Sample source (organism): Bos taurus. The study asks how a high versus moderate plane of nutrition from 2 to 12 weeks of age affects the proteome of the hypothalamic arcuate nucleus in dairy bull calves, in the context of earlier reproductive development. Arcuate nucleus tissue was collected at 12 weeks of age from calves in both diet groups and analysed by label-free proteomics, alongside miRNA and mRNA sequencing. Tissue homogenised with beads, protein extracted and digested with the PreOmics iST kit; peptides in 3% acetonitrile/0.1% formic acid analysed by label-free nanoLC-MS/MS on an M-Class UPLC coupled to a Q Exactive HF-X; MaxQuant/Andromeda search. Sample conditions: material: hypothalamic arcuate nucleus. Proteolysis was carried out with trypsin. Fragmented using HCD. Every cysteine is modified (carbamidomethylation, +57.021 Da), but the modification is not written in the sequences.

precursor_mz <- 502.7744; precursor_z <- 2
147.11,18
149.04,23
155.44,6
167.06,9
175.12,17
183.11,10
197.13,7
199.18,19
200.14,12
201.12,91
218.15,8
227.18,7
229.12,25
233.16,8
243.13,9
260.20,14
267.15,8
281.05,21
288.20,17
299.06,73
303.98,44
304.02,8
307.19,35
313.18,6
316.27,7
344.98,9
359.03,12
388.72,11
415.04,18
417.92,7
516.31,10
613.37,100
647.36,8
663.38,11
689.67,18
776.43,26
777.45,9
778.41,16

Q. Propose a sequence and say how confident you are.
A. DLYPVELR
Match probability: 0.98

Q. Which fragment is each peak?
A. {"613.37": "y5", "201.12": "a2", "307.19": "y5^2+", "776.43": "y6", "229.12": "b2", "175.12": "y1", "288.20": "y2", "388.72": "y6^2+", "516.31": "y4", "243.13": "internal EL", "197.13": "internal PV"}

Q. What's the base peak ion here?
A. Peak m/z 613.37 -> y5: the last 5 residues (PVELR), charge 1+.

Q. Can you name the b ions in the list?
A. b2.

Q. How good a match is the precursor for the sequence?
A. We calculate m/z 502.7742, so the error is +0.4 ppm.

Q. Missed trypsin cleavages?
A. There are none.